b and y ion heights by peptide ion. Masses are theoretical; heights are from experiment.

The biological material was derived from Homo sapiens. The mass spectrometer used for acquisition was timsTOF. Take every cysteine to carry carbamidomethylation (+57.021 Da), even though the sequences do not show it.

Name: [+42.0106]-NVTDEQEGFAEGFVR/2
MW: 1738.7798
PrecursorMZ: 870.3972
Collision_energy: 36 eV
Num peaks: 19
357.177 49 b3
421.256 58 y3
472.204 49 b4
478.277 61 y4
601.246 32 b5
607.320 46 y5
678.357 85 y6
729.305 25 b6
825.425 100 y7
858.348 32 b7
882.447 58 y8
915.369 51 b8
1011.489 15 y9
1062.438 31 b9
1133.475 19 b10
1139.548 30 y10
1268.591 16 y11
1383.618 24 y12
1484.665 35 y13

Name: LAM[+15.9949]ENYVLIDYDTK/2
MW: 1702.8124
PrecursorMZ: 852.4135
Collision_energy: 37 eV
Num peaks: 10
641.278 34 y5
738.313 36 b6
754.362 43 y6
837.381 76 b7
867.446 100 y7
950.465 92 b8
966.514 28 y8
1063.549 44 b9
1129.578 28 y9
1372.663 54 y11

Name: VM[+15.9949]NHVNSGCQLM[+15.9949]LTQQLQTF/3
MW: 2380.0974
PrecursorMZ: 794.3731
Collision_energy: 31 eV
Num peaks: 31
247.111 18 b2
267.134 18 y2
395.193 67 y3
428.193 64 b8++
508.208 68 b9++
508.277 33 y4
572.237 91 b10++
597.281 66 b5
628.779 77 b11++
636.335 58 y5
702.297 100 b12++
711.324 36 b6
758.839 41 b13++
764.394 49 y6
798.356 32 b7
809.363 82 b14++
855.378 18 b8
865.441 58 y7
873.392 67 b15++
937.421 44 b16++
978.525 47 y8
993.963 84 b17++
1010.983 66 y17++
1015.408 47 b9
1057.993 96 b18++
1108.516 65 b19++
1125.561 47 y9
1143.467 21 b10
1256.551 39 b11
1403.586 33 b12
1617.718 28 b14

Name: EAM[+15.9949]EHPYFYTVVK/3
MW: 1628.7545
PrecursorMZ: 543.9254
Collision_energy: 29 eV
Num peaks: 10
246.181 63 y2
446.297 82 y4
508.776 80 y8++
577.306 62 y9++
609.361 51 y5
715.345 81 y11++
750.863 100 y12++
756.429 56 y6
1016.545 70 y8
1153.604 35 y9

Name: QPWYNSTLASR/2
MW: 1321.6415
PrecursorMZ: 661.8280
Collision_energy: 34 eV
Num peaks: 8
333.188 63 y3
446.272 52 y4
547.320 71 y5
634.352 100 y6
748.395 40 y7
911.458 42 y8
1097.537 37 y9
1194.590 35 y10

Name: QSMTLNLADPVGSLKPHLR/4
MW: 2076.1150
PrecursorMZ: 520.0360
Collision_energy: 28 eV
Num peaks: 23
347.138 26 b3
425.262 28 y3
425.767 28 y7++
448.186 17 b4
454.277 21 y8++
503.811 31 y9++
522.315 100 y4
552.338 93 y10++
561.270 15 b5
609.851 65 y11++
645.370 56 y12++
650.410 11 y5
675.313 57 b6
701.912 27 y13++
763.494 18 y6
778.411 22 b15++
788.397 13 b7
850.526 23 y7
907.547 28 y8
974.461 17 b9
1006.616 6 y9
1103.668 8 y10
1218.695 9 y11

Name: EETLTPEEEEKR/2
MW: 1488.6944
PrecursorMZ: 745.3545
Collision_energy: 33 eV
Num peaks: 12
303.214 76 y2
360.140 100 b3
432.257 57 y3
473.224 46 b4
574.272 71 b5
690.342 42 y5
800.367 59 b7
916.437 91 y7
1017.485 54 y8
1130.569 67 y9
1187.495 31 b10
1231.616 38 y10

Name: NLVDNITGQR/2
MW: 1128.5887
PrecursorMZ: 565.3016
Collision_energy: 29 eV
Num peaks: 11
228.134 53 b2
327.203 44 b3
360.199 47 y3
442.230 69 b4
461.247 35 y4
556.273 42 b5
574.331 53 y5
669.357 16 b6
688.374 19 y6
803.401 97 y7
902.469 100 y8